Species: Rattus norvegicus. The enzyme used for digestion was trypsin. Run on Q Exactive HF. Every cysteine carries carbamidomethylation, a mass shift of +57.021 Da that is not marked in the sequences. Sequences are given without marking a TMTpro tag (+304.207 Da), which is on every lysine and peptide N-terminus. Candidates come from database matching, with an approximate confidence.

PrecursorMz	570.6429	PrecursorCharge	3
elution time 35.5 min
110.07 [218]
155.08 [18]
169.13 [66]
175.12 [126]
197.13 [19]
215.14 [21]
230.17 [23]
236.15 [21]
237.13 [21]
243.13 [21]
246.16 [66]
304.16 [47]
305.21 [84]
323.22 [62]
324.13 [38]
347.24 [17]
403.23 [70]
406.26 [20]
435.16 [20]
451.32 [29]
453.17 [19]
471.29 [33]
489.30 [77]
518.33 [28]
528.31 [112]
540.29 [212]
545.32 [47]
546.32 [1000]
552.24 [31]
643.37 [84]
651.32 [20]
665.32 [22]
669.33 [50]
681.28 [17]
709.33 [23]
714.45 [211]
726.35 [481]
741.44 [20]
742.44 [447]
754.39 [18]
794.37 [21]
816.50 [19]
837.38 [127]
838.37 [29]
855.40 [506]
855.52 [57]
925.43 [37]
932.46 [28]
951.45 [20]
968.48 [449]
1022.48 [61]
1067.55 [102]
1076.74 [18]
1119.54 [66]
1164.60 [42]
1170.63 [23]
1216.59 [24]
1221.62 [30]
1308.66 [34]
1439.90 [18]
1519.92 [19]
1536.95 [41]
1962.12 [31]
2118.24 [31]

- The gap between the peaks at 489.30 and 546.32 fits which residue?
  Gap of 57.02 observed, consistent with residue mass 57.02 for glycine (G).

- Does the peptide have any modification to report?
  No modification to report.

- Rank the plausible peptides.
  {"PSGPVLEGEHVER": 0.99}

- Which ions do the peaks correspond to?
  175.12 (y1) | 304.16 (y2) | 403.23 (y3) | 540.29 (y4) | 669.33 (y5) | 726.35 (y6) | 855.40 (y7) | 968.48 (y8) | 1067.55 (y9) | 1164.60 (y10) | 1221.62 (y11) | 1308.66 (y12) | 489.30 (b2) | 546.32 (b3) | 643.37 (b4) | 742.44 (b5) | 855.52 (b6) | 1170.63 (b9) | 651.32 (y5-H2O) | 709.33 (y6-NH3) | 837.38 (y7-H2O) | 838.37 (y7-NH3) | 951.45 (y8-NH3) | 471.29 (b2-H2O) | 528.31 (b3-H2O) | 518.33 (a3) | 714.45 (a5) | 155.08 (internal GP) | 169.13 (internal PV-CO) | 197.13 (internal PV) | 215.14 (internal LE-CO) | 237.13 (internal HV) | 243.13 (internal LE) | 324.13 (internal GEH) | 453.17 (internal EGEH) | 110.07 (H immonium) | 305.21 (cleaved tag)

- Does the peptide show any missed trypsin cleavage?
  The peptide contains none.

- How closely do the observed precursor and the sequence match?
  m/z (calc) = 570.6429; error = 0.0 ppm.

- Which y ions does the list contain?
  y1, y2, y3, y4, y5, y6, y7, y8, y9, y10, y11 and y12.